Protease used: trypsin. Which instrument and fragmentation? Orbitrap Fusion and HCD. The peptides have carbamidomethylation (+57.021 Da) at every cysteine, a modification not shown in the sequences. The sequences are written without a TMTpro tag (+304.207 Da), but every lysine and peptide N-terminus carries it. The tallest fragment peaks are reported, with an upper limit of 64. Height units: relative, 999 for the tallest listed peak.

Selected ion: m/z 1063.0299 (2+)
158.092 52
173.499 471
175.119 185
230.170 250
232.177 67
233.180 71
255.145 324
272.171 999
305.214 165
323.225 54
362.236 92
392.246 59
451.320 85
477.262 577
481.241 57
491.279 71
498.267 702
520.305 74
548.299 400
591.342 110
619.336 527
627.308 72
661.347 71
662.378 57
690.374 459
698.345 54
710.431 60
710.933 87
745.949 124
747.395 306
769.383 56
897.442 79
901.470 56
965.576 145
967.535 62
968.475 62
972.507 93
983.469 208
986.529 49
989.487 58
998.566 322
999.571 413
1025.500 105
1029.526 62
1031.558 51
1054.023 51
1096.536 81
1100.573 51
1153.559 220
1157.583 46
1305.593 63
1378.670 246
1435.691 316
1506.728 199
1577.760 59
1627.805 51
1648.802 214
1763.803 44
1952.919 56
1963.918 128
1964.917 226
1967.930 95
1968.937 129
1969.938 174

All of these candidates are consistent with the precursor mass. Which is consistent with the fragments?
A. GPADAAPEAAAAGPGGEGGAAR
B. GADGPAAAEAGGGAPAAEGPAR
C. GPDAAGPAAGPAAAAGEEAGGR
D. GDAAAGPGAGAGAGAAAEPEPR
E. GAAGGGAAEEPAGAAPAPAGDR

D
Matched b and y ions: 3 for A, 5 for B, 3 for C, 28 for D and 3 for E.

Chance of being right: 99%
Ions assigned:
272.171	y2
498.267	y4
477.262	b2
619.336	b4
690.374	b5
548.299	b3
255.145	y2-17
1435.691	y17
747.395	b6
1378.670	y16
1153.559	y13
1648.802	y20
1506.728	y18
175.119	y1
305.214	cleaved tag
591.342	a4
1025.500	y11
972.507	b9
362.236	b1
1096.536	y12
897.442	y9
520.305	a3
627.308	y5
968.475	y10
1029.526	b10
1577.760	y19
662.378	a5
481.241	y4-17
901.470	b8
769.383	y7
698.345	y6
158.092	y1-17
1100.573	b11
1054.023	parent-18^2
1627.805	b18
1157.583	b12